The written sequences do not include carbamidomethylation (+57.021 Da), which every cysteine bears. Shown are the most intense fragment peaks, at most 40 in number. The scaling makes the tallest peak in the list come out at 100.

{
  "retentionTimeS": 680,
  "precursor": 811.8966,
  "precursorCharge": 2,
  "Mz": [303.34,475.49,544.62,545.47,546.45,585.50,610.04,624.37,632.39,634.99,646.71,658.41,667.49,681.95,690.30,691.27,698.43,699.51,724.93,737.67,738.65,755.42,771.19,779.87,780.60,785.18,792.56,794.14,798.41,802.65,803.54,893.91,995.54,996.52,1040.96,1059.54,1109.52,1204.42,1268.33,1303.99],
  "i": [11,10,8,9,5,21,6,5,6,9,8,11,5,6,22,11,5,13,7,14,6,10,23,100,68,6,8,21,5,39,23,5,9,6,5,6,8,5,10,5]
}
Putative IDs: {"ILQGM(ox)NGTTSEGDRK": 0.99}
Theoretical neutral mass: 1621.7730 Da; Explained intensity: 16%; Cleavages seen: 5 of 14; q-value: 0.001; Protein's organism: Acetobacterium wieringae; Stretches of unproven order: L2-Q3, G4-T8, T9-E11, G12-D13, R14-K15
Peak labels: 303.34 [y2], 475.49 [y4], 792.56 [y7], 634.99 [y12++], 755.42 [y14++], 802.65 [precursor-H2O++]

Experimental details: The study covers Acetobacterium wieringae and Anaerotignum neopropionicum DSM 3847. Sample conditions: strain: Acetobacterium wieringae strain JM + Anaerotignum neopropionicum DSM 3847; material: cell pellet; treatment: carbon monoxide with 20 mM acetate; medium: basal medium with 1 mM formate, 0.1 g/L yeast extract, 20 mM acetate, CO/N2/CO2 (50:30:20) headspace; time: day 15; extract: SDS lysate, in-gel trypsin digest; fraction: gel slice 3. Proteolytic enzyme: trypsin. Setup: LTQ Orbitrap, CID. Expect fragment mass errors of up to 0.5 m/z.